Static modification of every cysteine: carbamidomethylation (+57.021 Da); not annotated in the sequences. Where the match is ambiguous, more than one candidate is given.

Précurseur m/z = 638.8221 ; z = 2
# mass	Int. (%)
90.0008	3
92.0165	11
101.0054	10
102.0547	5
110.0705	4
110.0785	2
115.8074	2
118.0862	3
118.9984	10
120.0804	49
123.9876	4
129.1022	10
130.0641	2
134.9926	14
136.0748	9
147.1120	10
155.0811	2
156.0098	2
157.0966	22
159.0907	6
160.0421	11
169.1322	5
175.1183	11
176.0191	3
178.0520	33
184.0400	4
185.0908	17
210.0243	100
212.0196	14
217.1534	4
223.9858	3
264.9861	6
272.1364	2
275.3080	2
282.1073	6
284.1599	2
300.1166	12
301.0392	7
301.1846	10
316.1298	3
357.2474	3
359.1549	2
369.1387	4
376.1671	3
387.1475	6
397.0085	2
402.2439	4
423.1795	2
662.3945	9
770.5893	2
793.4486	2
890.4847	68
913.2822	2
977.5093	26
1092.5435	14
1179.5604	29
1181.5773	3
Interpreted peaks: 175.12 is y1, 402.24 is y3, 662.39 is y5, 890.48 is y7, 977.51 is y8, 1092.54 is y9, 1179.56 is y10, 185.09 is b2, 300.12 is b3, 387.15 is b4, 272.14 is y2-NH3, 282.11 is b3-H2O, 369.14 is b4-H2O, 157.10 is a2, 359.15 is a4, 316.13 is SPM internal, 376.17 is PMF internal, 120.08 is F immonium
Top hit: PSDSPMFIINR - 99%
Mods: none; Elemental formula: C56H89N15O17S; Monoisotopic mass: 1275.6282 Da; Precursor mass error: +1.2 ppm; Cleavages seen: 7 of 10; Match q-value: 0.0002; Protein: Desmoglein-1 (DSG1, Q02413); Species: Homo sapiens; Measured neutral mass: 1275.630 Da; Order not fixed by the main ion series: P5-M6, F7-I8, I9-N10

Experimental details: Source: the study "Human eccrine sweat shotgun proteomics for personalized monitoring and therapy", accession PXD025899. Origin (species): Homo sapiens. Sample details: material: eccrine sweat; clinical group: healthy. Protein cleavage by trypsin. The instrument was Q Exactive Plus. Processing: isotope clusters collapsed and converted to charge 1; other peaks left as measured.